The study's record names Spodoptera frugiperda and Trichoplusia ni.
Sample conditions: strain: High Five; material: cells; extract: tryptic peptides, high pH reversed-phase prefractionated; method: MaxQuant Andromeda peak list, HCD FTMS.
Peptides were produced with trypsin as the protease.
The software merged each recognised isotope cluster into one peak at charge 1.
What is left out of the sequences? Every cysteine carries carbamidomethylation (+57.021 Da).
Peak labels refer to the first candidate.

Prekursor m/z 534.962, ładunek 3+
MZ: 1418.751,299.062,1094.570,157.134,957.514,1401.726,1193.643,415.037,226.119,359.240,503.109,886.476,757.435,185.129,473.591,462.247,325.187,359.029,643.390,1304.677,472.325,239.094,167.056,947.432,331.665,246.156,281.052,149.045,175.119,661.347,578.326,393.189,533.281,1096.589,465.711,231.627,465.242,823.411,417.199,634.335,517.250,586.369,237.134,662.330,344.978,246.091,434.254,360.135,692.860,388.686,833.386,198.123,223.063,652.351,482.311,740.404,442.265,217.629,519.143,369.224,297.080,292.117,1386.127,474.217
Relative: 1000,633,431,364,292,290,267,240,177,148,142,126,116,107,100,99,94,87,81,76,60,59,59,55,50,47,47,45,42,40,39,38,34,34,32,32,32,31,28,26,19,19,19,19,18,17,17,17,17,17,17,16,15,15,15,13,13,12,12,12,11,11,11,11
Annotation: 175.12 is y1, 246.16 is y2, 359.24 is y3, 472.33 is y4, 586.37 is y5, 643.39 is y6, 757.44 is y7, 886.48 is y8, 957.51 is y9, 1094.57 is y10, 1193.64 is y11, 661.35 is y12^2, 1418.75 is y13, 473.59 is y13^3, 185.13 is b2, 740.40 is y7-NH3, 1304.68 is y12-NH3, 652.35 is y12-H2O^2, 1401.73 is y13-NH3, 157.13 is a2, 198.12 is int(PQ-CO), 226.12 is int(PQ), 237.13 is int(VH), 325.19 is int(PQV), 462.25 is int(PQVH), 533.28 is int(PQVHA), 662.33 is int(PQVHAE)
Match: ALPQVHAENGNIIAR - very high
Modifications: none
Formula: C69H115N23O21
Calculated monoisotopic mass: 1601.8638 Da
Explained intensity: 67%
Bonds covered: 13 of 14
Residues the ladder does not order: A1-L2